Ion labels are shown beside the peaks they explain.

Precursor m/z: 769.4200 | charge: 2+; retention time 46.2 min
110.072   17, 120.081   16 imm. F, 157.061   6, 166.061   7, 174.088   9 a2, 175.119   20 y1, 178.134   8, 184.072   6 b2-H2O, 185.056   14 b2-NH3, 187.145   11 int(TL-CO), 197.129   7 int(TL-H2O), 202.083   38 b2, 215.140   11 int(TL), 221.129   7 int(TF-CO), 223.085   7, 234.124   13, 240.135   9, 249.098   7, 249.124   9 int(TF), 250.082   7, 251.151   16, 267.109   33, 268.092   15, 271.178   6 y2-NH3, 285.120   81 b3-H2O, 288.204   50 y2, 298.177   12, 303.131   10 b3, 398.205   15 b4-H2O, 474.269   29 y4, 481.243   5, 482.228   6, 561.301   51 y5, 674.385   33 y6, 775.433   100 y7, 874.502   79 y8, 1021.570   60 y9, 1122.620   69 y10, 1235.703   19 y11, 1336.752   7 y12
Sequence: NSTLTFVTLSGELR
Estimated confidence: 0.99
Close rivals: none
Formula: C67H112N18O23
Mass error: +6.9 ppm
Bond coverage: 11 of 13
From protein: Phenazine biosynthesis-like domain-containing protein (PBLD, P30039)
Position in protein: 98-111
Observed mass: 1536.825 Da
Residues whose order the peaks leave open: N1-S2, G11-E12

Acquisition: The sample derives from Homo sapiens. MS2 fragmentation method: HCD.